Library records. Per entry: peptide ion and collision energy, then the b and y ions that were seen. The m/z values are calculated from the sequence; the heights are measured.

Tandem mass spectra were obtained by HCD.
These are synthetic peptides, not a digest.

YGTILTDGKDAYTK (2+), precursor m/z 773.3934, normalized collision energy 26
m/z = 147.113 | intensity = 12.1 | ion = y1+
m/z = 221.092 | intensity = 8.5 | ion = b2+
m/z = 248.160 | intensity = 23.6 | ion = y2+
m/z = 322.140 | intensity = 39.6 | ion = b3+
m/z = 411.224 | intensity = 7.0 | ion = y3+
m/z = 435.224 | intensity = 21.3 | ion = b4+
m/z = 482.261 | intensity = 20.0 | ion = y4+
m/z = 499.743 | intensity = 3.0 | ion = y9++
m/z = 548.308 | intensity = 11.5 | ion = b5+
m/z = 556.285 | intensity = 12.6 | ion = y10++
m/z = 597.288 | intensity = 7.8 | ion = y5+
m/z = 612.827 | intensity = 24.9 | ion = y11++
m/z = 649.356 | intensity = 4.2 | ion = b6+
m/z = 663.351 | intensity = 29.1 | ion = y12++
m/z = 691.862 | intensity = 24.2 | ion = y13++
m/z = 700.341 | intensity = 2.9 | ion = b13++
m/z = 725.383 | intensity = 3.2 | ion = y6+
m/z = 764.383 | intensity = 100.0 | ion = b7+
m/z = 782.404 | intensity = 27.4 | ion = y7+
m/z = 897.431 | intensity = 28.6 | ion = y8+
m/z = 949.499 | intensity = 1.7 | ion = b9+
m/z = 998.479 | intensity = 78.7 | ion = y9+
m/z = 1064.526 | intensity = 10.7 | ion = b10+
m/z = 1111.563 | intensity = 63.1 | ion = y10+
m/z = 1135.563 | intensity = 4.2 | ion = b11+
m/z = 1224.647 | intensity = 7.8 | ion = y11+
m/z = 1298.626 | intensity = 9.4 | ion = b12+
m/z = 1325.695 | intensity = 1.7 | ion = y12+
m/z = 1382.716 | intensity = 1.5 | ion = y13+
m/z = 1399.674 | intensity = 5.2 | ion = b13+

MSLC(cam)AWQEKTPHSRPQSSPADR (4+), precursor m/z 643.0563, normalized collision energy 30
m/z = 175.119 | intensity = 23.1 | ion = y1+
m/z = 219.080 | intensity = 24.7 | ion = b2+
m/z = 332.164 | intensity = 5.3 | ion = b3+
m/z = 413.206 | intensity = 3.9 | ion = y11+++
m/z = 445.557 | intensity = 7.6 | ion = y12+++
m/z = 458.236 | intensity = 3.4 | ion = y4+
m/z = 479.239 | intensity = 4.7 | ion = y13+++
m/z = 521.938 | intensity = 3.3 | ion = y14+++
m/z = 550.776 | intensity = 3.5 | ion = y10++
m/z = 564.952 | intensity = 4.7 | ion = y15+++
m/z = 607.638 | intensity = 8.3 | ion = y16+++
m/z = 618.281 | intensity = 3.3 | ion = b10++
m/z = 619.305 | intensity = 4.9 | ion = y11++
m/z = 632.300 | intensity = 4.0 | ion = y6+
m/z = 667.832 | intensity = 50.1 | ion = y12++
m/z = 669.665 | intensity = 31.4 | ion = y17+++
m/z = 693.344 | intensity = 50.9 | ion = y18+++
m/z = 718.355 | intensity = 20.7 | ion = y13++
m/z = 735.337 | intensity = 6.4 | ion = b12++
m/z = 746.687 | intensity = 77.7 | ion = y19+++
m/z = 782.403 | intensity = 18.4 | ion = y14++
m/z = 784.382 | intensity = 60.9 | ion = y20+++
m/z = 813.393 | intensity = 100.0 | ion = y21+++
m/z = 846.924 | intensity = 18.7 | ion = y15++
m/z = 910.954 | intensity = 10.6 | ion = y16++
m/z = 1003.993 | intensity = 8.8 | ion = y17++
m/z = 1039.512 | intensity = 3.8 | ion = y18++

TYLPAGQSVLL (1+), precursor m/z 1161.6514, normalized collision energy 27
m/z = 245.186 | intensity = 1.0 | ion = y2+
m/z = 265.118 | intensity = 7.1 | ion = b2+
m/z = 344.254 | intensity = 0.5 | ion = y3+
m/z = 378.202 | intensity = 5.7 | ion = b3+
m/z = 431.286 | intensity = 0.7 | ion = y4+
m/z = 475.255 | intensity = 2.2 | ion = b4+
m/z = 546.292 | intensity = 11.2 | ion = b5+
m/z = 559.345 | intensity = 2.5 | ion = y5+
m/z = 603.314 | intensity = 5.3 | ion = b6+
m/z = 616.366 | intensity = 3.1 | ion = y6+
m/z = 731.372 | intensity = 17.2 | ion = b7+
m/z = 784.456 | intensity = 100.0 | ion = y8+
m/z = 818.404 | intensity = 11.9 | ion = b8+
m/z = 897.540 | intensity = 22.2 | ion = y9+
m/z = 917.473 | intensity = 22.9 | ion = b9+
m/z = 1030.557 | intensity = 15.2 | ion = b10+

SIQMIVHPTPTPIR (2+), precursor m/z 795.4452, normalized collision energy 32
m/z = 175.119 | intensity = 6.2 | ion = y1+
m/z = 201.123 | intensity = 9.4 | ion = b2+
m/z = 329.182 | intensity = 43.9 | ion = b3+
m/z = 385.256 | intensity = 2.8 | ion = y3+
m/z = 391.232 | intensity = 1.7 | ion = y7++
m/z = 459.761 | intensity = 9.2 | ion = y8++
m/z = 460.222 | intensity = 27.8 | ion = b4+
m/z = 565.838 | intensity = 2.7 | ion = y10++
m/z = 573.307 | intensity = 16.2 | ion = b5+
m/z = 583.356 | intensity = 8.4 | ion = y5+
m/z = 631.358 | intensity = 4.2 | ion = y11++
m/z = 672.375 | intensity = 5.9 | ion = b6+
m/z = 684.404 | intensity = 4.9 | ion = y6+
m/z = 695.387 | intensity = 7.4 | ion = y12++
m/z = 751.929 | intensity = 1.1 | ion = y13++
m/z = 781.457 | intensity = 100.0 | ion = y7+
m/z = 809.434 | intensity = 9.3 | ion = b7+
m/z = 906.487 | intensity = 0.7 | ion = b8+
m/z = 918.516 | intensity = 54.2 | ion = y8+
m/z = 1007.534 | intensity = 1.3 | ion = b9+
m/z = 1017.584 | intensity = 38.6 | ion = y9+
m/z = 1130.668 | intensity = 15.7 | ion = y10+
m/z = 1205.635 | intensity = 1.3 | ion = b11+
m/z = 1261.708 | intensity = 12.9 | ion = y11+
m/z = 1389.767 | intensity = 4.6 | ion = y12+
m/z = 1415.771 | intensity = 1.2 | ion = b13+

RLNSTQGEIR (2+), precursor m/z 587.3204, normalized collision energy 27
m/z = 175.119 | intensity = 18.0 | ion = y1+
m/z = 288.203 | intensity = 96.7 | ion = y2+
m/z = 443.723 | intensity = 2.0 | ion = b8++
m/z = 572.315 | intensity = 5.8 | ion = b5+
m/z = 757.395 | intensity = 2.9 | ion = b7+
m/z = 886.438 | intensity = 100.0 | ion = b8+
m/z = 904.448 | intensity = 3.1 | ion = y8+
m/z = 999.522 | intensity = 14.4 | ion = b9+
m/z = 1017.532 | intensity = 10.1 | ion = y9+